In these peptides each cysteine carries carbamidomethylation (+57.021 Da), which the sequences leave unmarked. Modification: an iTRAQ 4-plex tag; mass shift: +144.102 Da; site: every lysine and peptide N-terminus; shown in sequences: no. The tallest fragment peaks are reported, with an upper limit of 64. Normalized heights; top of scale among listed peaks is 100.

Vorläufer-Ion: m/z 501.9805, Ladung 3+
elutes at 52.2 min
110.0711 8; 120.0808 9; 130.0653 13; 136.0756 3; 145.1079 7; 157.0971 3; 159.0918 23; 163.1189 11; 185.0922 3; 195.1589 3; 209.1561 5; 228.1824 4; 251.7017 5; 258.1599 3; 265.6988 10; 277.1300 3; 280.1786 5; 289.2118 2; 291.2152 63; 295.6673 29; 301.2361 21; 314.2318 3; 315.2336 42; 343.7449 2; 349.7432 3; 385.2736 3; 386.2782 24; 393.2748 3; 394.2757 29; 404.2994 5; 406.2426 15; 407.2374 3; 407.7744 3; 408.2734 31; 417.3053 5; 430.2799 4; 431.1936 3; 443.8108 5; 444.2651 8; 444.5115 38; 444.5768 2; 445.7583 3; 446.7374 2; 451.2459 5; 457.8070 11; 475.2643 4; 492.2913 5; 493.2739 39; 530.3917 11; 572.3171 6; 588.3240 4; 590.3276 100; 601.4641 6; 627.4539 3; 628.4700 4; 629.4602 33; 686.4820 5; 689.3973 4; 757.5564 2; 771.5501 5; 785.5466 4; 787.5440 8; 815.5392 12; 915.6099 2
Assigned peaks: y1 = 291.2152 | y2 = 406.2426 | y3 = 493.2739 | y4 = 590.3276 | y4 2+ = 295.6673 | y5 = 689.3973 | b1 = 417.3053 | b1 2+ = 209.1561 | b2 = 530.3917 | b2 2+ = 265.6988 | b3 = 629.4602 | b3 2+ = 315.2336 | b4 = 815.5392 | b4 2+ = 408.2734 | b5 2+ = 457.8070 | y3-H2O = 475.2643 | y4-H2O = 572.3171 | a3 = 601.4641 | a4 = 787.5440 | internal-PS-CO = 157.0971 | internal-PS = 185.0922 | immonium W = 159.0918 | intact tag = 145.1079
Best hit: KLVWVPSDK
Match probability: 0.99
Lower-ranked matches: -
Chemical formula: C63[13C]9H118N15[15N]3O16
From protein: Myosin-9 (MYH9, P35579)

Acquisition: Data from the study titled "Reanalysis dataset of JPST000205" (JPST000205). Sampled organism(s): Homo sapiens. Sample conditions: strain: HCT116; material: cells; health: colorectal cancer; itraq mix: metastatic clone (116, 117) vs non-metastatic parent clone (114, 115). The digest was prepared with trypsin. Note that the instrument was LTQ Orbitrap Velos.